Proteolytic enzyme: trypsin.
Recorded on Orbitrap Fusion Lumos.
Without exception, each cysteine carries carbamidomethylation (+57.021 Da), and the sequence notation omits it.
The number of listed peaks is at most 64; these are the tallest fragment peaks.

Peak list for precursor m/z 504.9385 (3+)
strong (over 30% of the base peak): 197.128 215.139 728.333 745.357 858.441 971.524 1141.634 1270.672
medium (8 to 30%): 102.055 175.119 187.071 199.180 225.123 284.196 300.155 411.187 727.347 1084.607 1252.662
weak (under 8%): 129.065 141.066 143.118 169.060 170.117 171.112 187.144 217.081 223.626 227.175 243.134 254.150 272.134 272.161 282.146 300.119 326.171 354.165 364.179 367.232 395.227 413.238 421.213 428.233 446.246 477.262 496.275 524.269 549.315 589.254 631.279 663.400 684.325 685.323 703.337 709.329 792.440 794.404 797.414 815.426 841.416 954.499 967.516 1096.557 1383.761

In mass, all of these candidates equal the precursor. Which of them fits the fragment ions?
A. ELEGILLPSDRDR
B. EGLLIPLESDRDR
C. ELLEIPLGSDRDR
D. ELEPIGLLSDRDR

The peptide is ELEGILLPSDRDR (A). b and y ions matched: 11 for A, 7 for B, 6 for C and 7 for D.

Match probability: 0.99
Peak identities: 971.524 = y8 | 1141.634 = y10 | 745.357 = y6 | 1270.672 = y11 | 858.441 = y7 | 215.139 = a2 | 728.333 = y6-NH3 | 1252.662 = y11-H2O | 175.119 = y1 | 1084.607 = y9 | 102.055 = a1 | 225.123 = b2-H2O | 187.071 = int EG | 284.196 = int GIL | 411.187 = b4-H2O | 727.347 = y6-H2O | 199.180 = int IL-CO | 300.155 = int LEG | 143.118 = int GI-CO | 243.134 = b2 | 1383.761 = y12 | 354.165 = b3-H2O | 428.233 = y3-H2O | 227.175 = int IL | 841.416 = y7-NH3 | 223.626 = y3++ | 171.112 = int GI | 477.262 = y8-H2O++ | 446.246 = y3 | 364.179 = y6-H2O++ | 413.238 = int LEGI | 631.279 = y5-NH3 | 954.499 = y8-NH3 | 169.060 = int EG-H2O | 300.119 = int PSD | 421.213 = y7-NH3++ | 272.134 = y2-H2O | 524.269 = b5-H2O | 282.146 = int LEG-H2O